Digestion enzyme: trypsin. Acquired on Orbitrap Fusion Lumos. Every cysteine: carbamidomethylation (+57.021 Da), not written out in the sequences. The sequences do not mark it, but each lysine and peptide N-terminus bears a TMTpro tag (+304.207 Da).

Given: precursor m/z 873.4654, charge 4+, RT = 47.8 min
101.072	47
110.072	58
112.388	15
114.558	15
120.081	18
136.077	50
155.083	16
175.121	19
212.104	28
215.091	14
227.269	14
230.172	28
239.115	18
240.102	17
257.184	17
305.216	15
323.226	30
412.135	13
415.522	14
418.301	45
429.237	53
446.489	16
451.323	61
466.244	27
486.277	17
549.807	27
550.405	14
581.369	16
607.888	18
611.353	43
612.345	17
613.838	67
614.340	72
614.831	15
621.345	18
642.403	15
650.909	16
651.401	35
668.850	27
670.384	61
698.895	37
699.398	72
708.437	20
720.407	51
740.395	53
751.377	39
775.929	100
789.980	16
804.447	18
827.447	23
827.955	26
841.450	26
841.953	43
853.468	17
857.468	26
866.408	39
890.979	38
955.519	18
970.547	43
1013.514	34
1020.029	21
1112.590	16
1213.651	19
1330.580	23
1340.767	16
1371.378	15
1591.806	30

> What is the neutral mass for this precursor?
Evaluating 4 × (m/z − 1.00728) gives 3489.832 Da.

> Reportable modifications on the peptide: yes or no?
No reportable modification.

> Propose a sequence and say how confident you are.
GMQVHIQQIGPGMVQQIQTVCIECK, very high, 99%

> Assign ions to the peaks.
101.072 imm. Q, 110.072 imm. H, 155.083 GP internal, 212.104 GPG internal, 305.216 cleaved tag, 429.237 b5²⁺, 451.323 y1, 549.807 b7²⁺, 611.353 y2, 613.838 b8²⁺, 614.340 b8²⁺ 13C, 621.345 b3, 670.384 b9²⁺, 698.895 b10²⁺, 720.407 b4, 740.395 y3, 775.929 b12²⁺, 841.450 b13²⁺, 841.953 b13²⁺ 13C, 853.468 y4, 857.468 b5, 890.979 b14²⁺, 970.547 b6, 1013.514 y5, 1112.590 y6, 1213.651 y7

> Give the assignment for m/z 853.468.
m/z 853.468 is y4: the last 4 residues (IECK), charge 1+.